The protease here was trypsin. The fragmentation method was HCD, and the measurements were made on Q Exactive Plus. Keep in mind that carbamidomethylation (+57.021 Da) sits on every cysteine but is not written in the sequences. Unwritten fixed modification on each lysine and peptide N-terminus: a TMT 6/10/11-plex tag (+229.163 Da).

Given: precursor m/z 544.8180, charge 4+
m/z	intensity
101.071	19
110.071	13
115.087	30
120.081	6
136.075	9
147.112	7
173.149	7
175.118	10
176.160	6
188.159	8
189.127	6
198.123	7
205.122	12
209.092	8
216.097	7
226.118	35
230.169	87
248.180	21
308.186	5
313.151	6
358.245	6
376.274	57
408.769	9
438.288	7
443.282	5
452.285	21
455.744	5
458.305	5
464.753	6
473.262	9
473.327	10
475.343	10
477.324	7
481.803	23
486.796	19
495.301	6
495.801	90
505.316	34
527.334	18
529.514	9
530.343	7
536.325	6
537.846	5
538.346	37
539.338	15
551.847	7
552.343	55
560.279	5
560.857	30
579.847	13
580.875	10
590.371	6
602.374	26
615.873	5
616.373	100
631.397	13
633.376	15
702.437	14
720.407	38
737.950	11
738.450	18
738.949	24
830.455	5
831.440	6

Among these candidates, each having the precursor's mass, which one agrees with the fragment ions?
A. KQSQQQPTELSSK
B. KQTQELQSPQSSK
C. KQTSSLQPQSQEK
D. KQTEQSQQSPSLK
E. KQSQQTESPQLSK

C - KQTSSLQPQSQEK.

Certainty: 99%
Identified fragments: 101.071 (imm(Q)); 198.123 (QP-CO internal); 216.097 (QS internal); 226.118 (QP internal); 230.169 (cleaved tag); 308.186 (y_3-H2O++); 313.151 (PQS internal); 358.245 (b_2++); 376.274 (y_1); 408.769 (b_3++); 443.282 (b_4-H2O++); 452.285 (b_4++); 464.753 (y_6-NH3++); 473.262 (y_6++); 486.796 (b_5-H2O++); 495.801 (b_5++); 505.316 (y_2); 552.343 (b_6++); 616.373 (b_7++); 633.376 (y_3); 720.407 (y_4); 830.455 (y_5-H2O); 831.440 (y_5-NH3)